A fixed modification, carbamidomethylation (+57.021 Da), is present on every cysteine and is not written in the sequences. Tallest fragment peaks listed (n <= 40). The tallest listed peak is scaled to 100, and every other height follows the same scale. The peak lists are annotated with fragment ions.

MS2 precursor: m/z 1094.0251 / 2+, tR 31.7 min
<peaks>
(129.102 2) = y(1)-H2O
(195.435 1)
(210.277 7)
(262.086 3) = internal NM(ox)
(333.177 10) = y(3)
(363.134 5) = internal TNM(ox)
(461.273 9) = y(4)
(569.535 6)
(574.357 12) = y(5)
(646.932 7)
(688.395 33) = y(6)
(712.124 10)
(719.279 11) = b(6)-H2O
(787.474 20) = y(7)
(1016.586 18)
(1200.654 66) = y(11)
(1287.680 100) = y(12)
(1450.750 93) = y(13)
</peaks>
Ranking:
#1 STNM(ox)TWYSGQEVVNLKGEK, 90%
Modified residues: oxidation on M4
Intensity explained: 88%
Bonds covered: 8 of 18
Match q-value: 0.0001
Measured neutral mass: 2186.036 Da
Order taken from the database: S1-W6, G9-V12, G17-K19

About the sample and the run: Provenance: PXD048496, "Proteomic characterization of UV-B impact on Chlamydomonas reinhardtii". The sample comes from Chlamydomonas reinhardtii. Experimental condition: material: cells, membrane-enriched pellet; treatment: control (UV-B blocked); time: 16 h; medium: High Salt Medium. The enzyme used for digestion was trypsin. Source instrument: Q Exactive HF.